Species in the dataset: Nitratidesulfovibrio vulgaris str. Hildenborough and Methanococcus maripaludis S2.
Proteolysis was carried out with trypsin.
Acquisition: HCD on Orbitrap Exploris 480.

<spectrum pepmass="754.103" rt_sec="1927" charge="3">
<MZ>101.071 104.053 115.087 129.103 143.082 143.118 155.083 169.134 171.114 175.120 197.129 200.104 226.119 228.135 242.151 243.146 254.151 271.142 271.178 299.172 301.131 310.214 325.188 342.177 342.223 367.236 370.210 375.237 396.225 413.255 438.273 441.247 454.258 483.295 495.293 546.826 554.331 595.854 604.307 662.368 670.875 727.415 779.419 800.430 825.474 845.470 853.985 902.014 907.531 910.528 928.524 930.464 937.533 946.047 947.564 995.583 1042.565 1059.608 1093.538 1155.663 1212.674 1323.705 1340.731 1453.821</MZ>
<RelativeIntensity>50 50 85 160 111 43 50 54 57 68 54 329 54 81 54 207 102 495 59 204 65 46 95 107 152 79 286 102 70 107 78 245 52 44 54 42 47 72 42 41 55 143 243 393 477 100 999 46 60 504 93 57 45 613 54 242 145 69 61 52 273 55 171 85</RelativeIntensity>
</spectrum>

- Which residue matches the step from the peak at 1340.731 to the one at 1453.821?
  It works out to 113.090, which fits leucine or isoleucine (L/I) (residue mass 113.084).

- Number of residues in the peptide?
  23 amino acid residues.

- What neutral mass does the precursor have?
  The m/z less the proton mass (1.00728), all multiplied by 3, is 2259.287 Da.

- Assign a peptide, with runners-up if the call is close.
  AAGAVAIGPVLQGLNKPVNDLSR (almost certain)

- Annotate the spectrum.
  101.07 (immonium Q), 115.09 (a2), 143.08 (b2), 143.12 (int(AV-CO)), 155.08 (int(GP)), 169.13 (int(PV-CO)), 171.11 (int(AV)), 175.12 (y1), 197.13 (int(PV)), 200.10 (b3), 228.14 (int(LN)), 242.15 (int(LQ)), 243.15 (a4), 254.15 (int(GPV)), 271.14 (b4), 299.17 (int(LQG)), 310.21 (int(PVL)), 367.24 (int(IGPV)), 370.21 (b5), 375.24 (y3), 413.26 (a6), 438.27 (int(PVLQ)), 441.25 (b6), 495.29 (int(PVLQG)), 554.33 (b7), 604.31 (y5), 670.88 (y12 2+), 727.42 (y13 2+), 800.43 (y7), 825.47 (y15 2+), 845.47 (y16-NH3 2+), 853.99 (y16 2+), 902.01 (y17-NH3 2+), 910.53 (y17 2+), 928.52 (y8), 937.53 (y18-NH3 2+), 946.05 (y18 2+), 995.58 (y19 2+), 1042.57 (y9), 1059.61 (y21 2+), 1155.66 (y10), 1212.67 (y11), 1323.71 (y12-NH3), 1340.73 (y12), 1453.82 (y13)

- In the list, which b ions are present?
  b2, b3, b4, b5, b6 and b7.

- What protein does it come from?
  Phosphate acetyltransferase (pta, Q726S7, Nitratidesulfovibrio vulgaris), residues 657 to 679.

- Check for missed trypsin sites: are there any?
  No missed sites.

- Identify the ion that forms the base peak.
  The ion at m/z 853.985 is y16 2+, corresponding to the last 16 residues (GPVLQGLNKPVNDLSR), charge 2+.